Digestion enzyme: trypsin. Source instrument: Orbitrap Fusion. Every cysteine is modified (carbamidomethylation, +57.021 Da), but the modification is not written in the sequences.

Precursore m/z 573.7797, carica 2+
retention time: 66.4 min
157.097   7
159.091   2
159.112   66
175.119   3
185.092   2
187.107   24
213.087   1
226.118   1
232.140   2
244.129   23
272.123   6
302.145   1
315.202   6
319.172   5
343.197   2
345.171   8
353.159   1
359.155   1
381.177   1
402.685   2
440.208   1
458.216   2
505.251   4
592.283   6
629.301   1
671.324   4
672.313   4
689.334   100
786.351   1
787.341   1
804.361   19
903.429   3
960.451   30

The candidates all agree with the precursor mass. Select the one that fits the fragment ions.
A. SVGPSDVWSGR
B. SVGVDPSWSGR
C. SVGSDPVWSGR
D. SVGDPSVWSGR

B fits best. Number of matched b and y ions: 8 for A, 14 for B, 8 for C and 9 for D.

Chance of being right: 0.99
Peak labels: 689.334 -> y6, 159.112 -> a2, 960.451 -> y9, 187.107 -> b2, 244.129 -> b3, 804.361 -> y7, 345.171 -> y6++, 157.097 -> internal VG, 592.283 -> y5, 272.123 -> internal GVD, 315.202 -> a4, 319.172 -> y3, 505.251 -> y4, 672.313 -> y6-NH3, 671.324 -> y6-H2O, 175.119 -> y1, 903.429 -> y8, 185.092 -> internal PS, 159.091 -> imm W, 343.197 -> b4, 402.685 -> y7++, 232.140 -> y2, 787.341 -> y7-NH3, 213.087 -> internal DP, 786.351 -> y7-H2O, 440.208 -> b5-H2O, 226.118 -> b3-H2O, 302.145 -> y3-NH3